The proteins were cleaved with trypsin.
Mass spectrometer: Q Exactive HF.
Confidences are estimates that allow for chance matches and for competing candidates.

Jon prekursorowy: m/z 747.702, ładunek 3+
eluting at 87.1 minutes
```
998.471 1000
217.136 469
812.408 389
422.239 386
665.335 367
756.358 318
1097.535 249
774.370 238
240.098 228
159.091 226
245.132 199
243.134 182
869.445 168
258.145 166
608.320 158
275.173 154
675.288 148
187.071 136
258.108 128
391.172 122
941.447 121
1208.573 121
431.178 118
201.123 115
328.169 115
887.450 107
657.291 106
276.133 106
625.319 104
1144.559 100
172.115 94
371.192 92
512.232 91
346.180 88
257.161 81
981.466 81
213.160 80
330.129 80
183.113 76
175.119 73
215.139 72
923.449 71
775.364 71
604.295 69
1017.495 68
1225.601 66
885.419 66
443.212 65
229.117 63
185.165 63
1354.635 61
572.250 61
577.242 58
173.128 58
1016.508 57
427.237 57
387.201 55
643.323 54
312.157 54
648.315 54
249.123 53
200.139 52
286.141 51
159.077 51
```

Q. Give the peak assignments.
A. {"y2": 275.173, "y3": 422.239, "y4": 608.320, "y5": 665.335, "y6": 812.408, "y7": 941.447, "y8": 998.471, "y9": 1097.535, "y10": 1225.601, "y11": 1354.635, "b2": 245.132, "b3": 346.180, "b6": 675.288, "b7": 774.370, "b8": 887.450, "b9": 1016.508, "b10": 1144.559, "y2-H2O": 257.161, "y2-NH3": 258.145, "y5-NH3": 648.315, "y7-H2O": 923.449, "y8-NH3": 981.466, "y10-NH3": 1208.573, "y10-H2O(2+)": 604.295, "b3-H2O": 328.169, "b4-H2O": 427.237, "b6-H2O": 657.291, "b7-H2O": 756.358, "b8-H2O": 869.445, "a2": 217.136, "internal GE-CO": 159.077, "internal TV-CO": 173.128, "internal TV-H2O": 183.113, "internal VL-CO": 185.165, "internal GE": 187.071, "internal TV": 201.123, "internal VL": 213.160, "internal LT": 215.139, "internal EQ-H2O": 240.098, "internal LE": 243.134, "internal EQ": 258.108, "internal FQ": 276.133, "internal VGE": 286.141, "internal VDD": 330.129, "internal LEQ": 371.192, "internal TVDD": 431.178, "internal DDVL": 443.212, "immonium W": 159.091}

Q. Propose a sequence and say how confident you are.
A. MLTVDDVLEQVGEFGWFQK [99%]